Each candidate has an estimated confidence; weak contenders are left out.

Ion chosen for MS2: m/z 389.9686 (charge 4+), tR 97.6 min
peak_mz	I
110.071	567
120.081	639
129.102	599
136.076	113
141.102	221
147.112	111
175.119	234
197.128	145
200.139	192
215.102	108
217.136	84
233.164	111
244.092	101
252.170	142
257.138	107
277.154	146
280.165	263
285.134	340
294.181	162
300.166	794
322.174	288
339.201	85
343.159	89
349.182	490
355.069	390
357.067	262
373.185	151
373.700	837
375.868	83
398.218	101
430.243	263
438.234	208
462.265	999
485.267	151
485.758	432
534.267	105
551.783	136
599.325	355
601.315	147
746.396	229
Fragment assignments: 175.119 y1+, 349.182 y3+, 462.265 y4+, 599.325 y5+, 300.166 y5++, 746.396 y6+, 373.700 y6++, 430.243 y7++, 551.783 y9++, 601.315 y10++, 485.267 y8-H2O++, 485.758 y8-NH3++, 339.201 b3-NH3+, 277.154 b5-NH3++, 200.139 a2+, 215.102 VD internal, 244.092 DQ internal, 257.138 FH-CO internal, 285.134 FH internal, 343.159 VDQ internal, 398.218 LFH internal, 110.071 immonium H, 120.081 immonium F
Putative peptide: NLKVDQLFHLSSR (0.99)
Modifications: none
Calculated mass: 1555.8471 Da
Precursor mass error: -1.1 ppm
Bonds covered: 8 of 12
Protein match: Non-receptor tyrosine-protein kinase TNK1 (TNK1, Q13470)
Position in protein: 627-639
Taxon: Homo sapiens
Observed mass: 1555.845 Da

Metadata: The study's record names Homo sapiens and Mus musculus. Proteins were subjected to digestion with trypsin. Data were collected on Q Exactive.